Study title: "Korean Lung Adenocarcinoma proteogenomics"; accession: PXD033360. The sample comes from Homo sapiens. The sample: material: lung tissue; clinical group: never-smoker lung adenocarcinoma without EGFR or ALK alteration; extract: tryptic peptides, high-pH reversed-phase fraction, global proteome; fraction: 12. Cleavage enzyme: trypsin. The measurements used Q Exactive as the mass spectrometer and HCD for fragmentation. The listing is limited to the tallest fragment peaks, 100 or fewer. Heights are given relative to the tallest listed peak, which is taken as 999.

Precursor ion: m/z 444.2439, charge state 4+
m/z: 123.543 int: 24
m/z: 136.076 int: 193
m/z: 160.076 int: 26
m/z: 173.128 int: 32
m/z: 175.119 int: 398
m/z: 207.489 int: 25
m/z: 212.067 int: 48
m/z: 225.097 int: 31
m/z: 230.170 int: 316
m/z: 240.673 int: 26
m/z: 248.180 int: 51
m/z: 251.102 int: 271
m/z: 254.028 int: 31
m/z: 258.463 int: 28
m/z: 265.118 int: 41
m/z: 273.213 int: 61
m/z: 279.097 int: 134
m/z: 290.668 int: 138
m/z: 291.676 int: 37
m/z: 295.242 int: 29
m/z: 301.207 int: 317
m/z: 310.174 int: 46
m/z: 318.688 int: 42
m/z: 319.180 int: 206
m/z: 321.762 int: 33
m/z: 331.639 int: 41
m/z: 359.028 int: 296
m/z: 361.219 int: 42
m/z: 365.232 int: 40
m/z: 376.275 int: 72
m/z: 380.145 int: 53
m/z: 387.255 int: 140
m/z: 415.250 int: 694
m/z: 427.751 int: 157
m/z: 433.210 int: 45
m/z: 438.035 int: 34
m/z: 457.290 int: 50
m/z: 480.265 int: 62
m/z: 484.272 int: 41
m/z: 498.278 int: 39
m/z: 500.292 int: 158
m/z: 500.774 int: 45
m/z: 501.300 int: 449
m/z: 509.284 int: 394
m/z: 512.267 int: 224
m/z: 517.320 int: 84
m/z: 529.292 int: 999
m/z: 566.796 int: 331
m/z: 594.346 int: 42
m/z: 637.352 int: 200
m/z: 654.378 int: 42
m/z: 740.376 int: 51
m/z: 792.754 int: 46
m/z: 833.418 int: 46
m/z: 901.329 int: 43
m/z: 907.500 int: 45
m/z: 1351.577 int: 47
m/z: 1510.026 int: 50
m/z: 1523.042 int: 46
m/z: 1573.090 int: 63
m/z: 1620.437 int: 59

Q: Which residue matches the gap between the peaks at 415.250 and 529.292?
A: The match is asparagine (N): gap 114.042, residue mass 114.043.

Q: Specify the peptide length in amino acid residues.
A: 13 residues in total.

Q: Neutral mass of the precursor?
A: First m/z − 1.00728, then × 4: 1772.946 Da.

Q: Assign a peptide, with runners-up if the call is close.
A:
1) (tmt)-ANNIDYTVHSVRR	firm, 99%

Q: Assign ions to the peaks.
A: 136.076: Imm-Y | 175.119: y1+ | 225.097: int(HS) | 230.170: tag ion | 251.102: int(DY-CO) | 265.118: int(YT) | 273.213: a1+ | 279.097: int(DY) | 301.207: b1+ | 318.688: y5-H2O++ | 319.180: y5-NH3++ | 380.145: int(DYT) | 387.255: a2+ | 415.250: b2+ | 427.751: y7++ | 480.265: int(HSVR) | 500.292: y4-NH3+ | 500.774: y8-NH3++ | 501.300: a3+ | 509.284: y8++ | 512.267: b3-NH3+ | 517.320: y4+ | 529.292: b3+ | 566.796: y9++ | 637.352: y5-NH3+ | 654.378: y5+ | 740.376: b5-NH3+